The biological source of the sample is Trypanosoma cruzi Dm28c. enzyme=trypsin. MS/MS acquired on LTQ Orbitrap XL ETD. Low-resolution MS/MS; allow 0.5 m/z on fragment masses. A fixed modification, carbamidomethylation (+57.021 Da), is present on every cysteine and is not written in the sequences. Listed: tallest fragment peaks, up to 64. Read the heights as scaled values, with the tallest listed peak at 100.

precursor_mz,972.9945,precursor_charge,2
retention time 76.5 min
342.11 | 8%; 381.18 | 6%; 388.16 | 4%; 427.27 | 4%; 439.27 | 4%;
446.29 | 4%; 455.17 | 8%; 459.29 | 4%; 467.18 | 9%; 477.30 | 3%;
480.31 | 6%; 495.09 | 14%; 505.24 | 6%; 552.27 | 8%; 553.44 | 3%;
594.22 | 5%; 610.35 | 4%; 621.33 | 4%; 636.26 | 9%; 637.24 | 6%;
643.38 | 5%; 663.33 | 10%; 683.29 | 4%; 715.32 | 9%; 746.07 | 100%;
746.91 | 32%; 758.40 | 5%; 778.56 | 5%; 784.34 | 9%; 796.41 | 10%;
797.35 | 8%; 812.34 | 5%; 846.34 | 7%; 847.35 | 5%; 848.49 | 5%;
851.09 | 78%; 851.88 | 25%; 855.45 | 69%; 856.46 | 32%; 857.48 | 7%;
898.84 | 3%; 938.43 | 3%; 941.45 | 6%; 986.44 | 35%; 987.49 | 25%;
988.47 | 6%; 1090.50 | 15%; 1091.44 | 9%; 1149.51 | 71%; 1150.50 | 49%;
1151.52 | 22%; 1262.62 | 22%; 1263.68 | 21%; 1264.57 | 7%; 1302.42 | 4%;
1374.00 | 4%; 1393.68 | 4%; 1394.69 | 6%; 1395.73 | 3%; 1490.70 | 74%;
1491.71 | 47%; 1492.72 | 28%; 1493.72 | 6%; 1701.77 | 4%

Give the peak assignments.
459.29  y5
643.38  y7
758.40  y8
855.45  y9
986.44  y10
1149.51  y11
1262.62  y12
1393.68  y13
1490.70  y14
746.07  y14 2+
851.09  y16 2+
342.11  b3
455.17  b4
552.27  b5
683.29  b6
796.41  b7
1090.50  b9
1302.42  b11
941.45  b8-H2O
427.27  a4
553.44  b5 iso1
856.46  y9 iso1
987.49  y10 iso1
1091.44  b9 iso1
1150.50  y11 iso1
1263.68  y12 iso1
1491.71  y14 iso1

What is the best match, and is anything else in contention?
1. DEPLPMLYMPDALGGVVK - 99%

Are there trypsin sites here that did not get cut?
Zero missed sites.

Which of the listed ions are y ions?
y5, y7, y8, y9, y10, y11, y12, y13, y14 and y16.

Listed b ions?
b3, b4, b5, b6, b7, b9 and b11.

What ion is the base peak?
The signal at m/z 746.07 corresponds to y14 2+, namely the last 14 residues (PMLYMPDALGGVVK), charge 2+.